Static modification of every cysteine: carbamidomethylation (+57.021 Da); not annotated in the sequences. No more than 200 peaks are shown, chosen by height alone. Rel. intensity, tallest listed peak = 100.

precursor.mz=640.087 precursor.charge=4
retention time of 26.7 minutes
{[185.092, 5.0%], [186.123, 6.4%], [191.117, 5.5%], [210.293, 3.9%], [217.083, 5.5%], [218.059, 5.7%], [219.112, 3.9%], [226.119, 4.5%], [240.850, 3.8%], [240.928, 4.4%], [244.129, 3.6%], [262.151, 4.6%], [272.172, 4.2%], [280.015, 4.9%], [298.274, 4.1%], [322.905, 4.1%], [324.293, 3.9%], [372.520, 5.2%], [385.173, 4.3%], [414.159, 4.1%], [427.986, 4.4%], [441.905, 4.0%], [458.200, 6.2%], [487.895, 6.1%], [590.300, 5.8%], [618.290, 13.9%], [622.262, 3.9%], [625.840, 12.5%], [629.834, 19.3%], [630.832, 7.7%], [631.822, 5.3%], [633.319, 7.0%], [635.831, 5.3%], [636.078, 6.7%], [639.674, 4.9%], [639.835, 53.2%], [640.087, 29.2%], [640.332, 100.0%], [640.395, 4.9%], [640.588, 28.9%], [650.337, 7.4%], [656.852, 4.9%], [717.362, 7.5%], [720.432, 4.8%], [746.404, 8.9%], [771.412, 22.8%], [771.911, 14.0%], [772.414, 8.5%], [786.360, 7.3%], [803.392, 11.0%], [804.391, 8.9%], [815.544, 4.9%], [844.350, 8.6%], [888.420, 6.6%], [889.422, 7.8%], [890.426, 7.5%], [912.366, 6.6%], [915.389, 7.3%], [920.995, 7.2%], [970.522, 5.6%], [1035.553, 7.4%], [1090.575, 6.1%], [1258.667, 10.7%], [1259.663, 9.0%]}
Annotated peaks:
633.319: y5
746.404: y6
1090.575: y9
1258.667: y11
629.834: y11++
771.412: y14++
920.995: y18++
970.522: y19++
618.290: b5
717.362: b6
888.420: b9
650.337: b13++
244.129: y4-NH3++
590.300: a5
635.831: precursor-NH3++++
640.087: precursor++++
385.173: internal PATD
636.078: precursor-NH3++++ isotope
771.911: y14++ isotope
772.414: y14++ 2nd isotope
1259.663: y11 isotope
Best match: KCSEIVGGGKPSVPATDKIEQTQK (good)
Monoisotopic mass: 2556.3218 Da
Share of listed intensity explained: 34%
Bond coverage: 8 of 23
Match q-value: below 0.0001
Source protein: Vacuolar protein sorting/targeting protein 10 (CTHT_0009300, G0S0A2)
Observed mass: 2556.319 Da
Stretches of unproven order: K1-I5, P11-V13, P14-A15, T16-K18, E20-K24

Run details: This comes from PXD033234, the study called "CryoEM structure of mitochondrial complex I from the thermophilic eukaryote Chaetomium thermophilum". Origin (species): Thermochaetoides thermophila. Sample conditions: material: purified mitochondrial complex I. Proteolytic enzyme: trypsin. The measurements used Orbitrap Fusion Lumos as the mass spectrometer and HCD for fragmentation.